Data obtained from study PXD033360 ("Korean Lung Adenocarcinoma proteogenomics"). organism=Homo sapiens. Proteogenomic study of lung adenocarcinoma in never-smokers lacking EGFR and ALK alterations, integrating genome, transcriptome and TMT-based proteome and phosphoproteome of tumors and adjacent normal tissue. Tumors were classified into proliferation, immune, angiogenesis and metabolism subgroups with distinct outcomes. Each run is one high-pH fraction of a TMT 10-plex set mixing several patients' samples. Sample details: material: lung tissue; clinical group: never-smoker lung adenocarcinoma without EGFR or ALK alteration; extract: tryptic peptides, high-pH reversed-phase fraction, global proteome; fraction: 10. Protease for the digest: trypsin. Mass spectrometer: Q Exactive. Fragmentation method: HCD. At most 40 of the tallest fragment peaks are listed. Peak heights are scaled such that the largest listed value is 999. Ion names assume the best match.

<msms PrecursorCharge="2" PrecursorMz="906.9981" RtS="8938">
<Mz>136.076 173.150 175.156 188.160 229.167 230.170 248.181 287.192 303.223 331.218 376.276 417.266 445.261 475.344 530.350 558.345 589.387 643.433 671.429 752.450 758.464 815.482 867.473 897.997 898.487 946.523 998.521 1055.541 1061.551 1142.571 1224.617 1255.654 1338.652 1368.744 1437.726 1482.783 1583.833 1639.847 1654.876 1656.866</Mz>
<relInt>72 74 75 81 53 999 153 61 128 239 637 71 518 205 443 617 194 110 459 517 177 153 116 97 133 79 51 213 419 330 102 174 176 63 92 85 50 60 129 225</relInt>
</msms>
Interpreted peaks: 230.17 = intact tag | 376.28 = y1+ | 558.35 = b3+ | 445.26 = b2+ | 752.45 = y4+ | 671.43 = b4+ | 530.35 = a3+ | 1061.55 = b8+ | 1142.57 = y8+ | 331.22 = b1+ | 1055.54 = y7+ | 475.34 = y2+ | 589.39 = y3+ | 758.46 = b5+ | 1338.65 = b10+ | 1255.65 = y9+ | 815.48 = b6+ | 898.49 = precursor-NH3++ | 303.22 = a1+ | 867.47 = y5+ | 643.43 = a4+ | 1224.62 = b9+ | 898.00 = precursor-H2O++ | 1437.73 = b11+ | 1482.78 = y11+ | 946.52 = b7+ | 136.08 = imm. Y | 417.27 = a2+ | 1368.74 = y10+ | 998.52 = y6+
Possible sequences:
- [+229.1629]-TNLLSGMDYNVK[+229.1629] [near certain, 99%]
Modifications: a TMT 6/10/11-plex tag on the N-terminus and a TMT 6/10/11-plex tag on K12 | Molecular formula: C74[13C]8H135N17[15N]2O24S | Calculated mass: 1811.9857 Da | Bond coverage: 11 of 11 | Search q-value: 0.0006 | Source protein: Collagen alpha-1(XIV) chain (COL14A1, Q05707) | Location: 887-898 | Observed mass: 1811.982 Da | Peptide ends: one end was not made by the enzyme | Residues the ladder does not order: none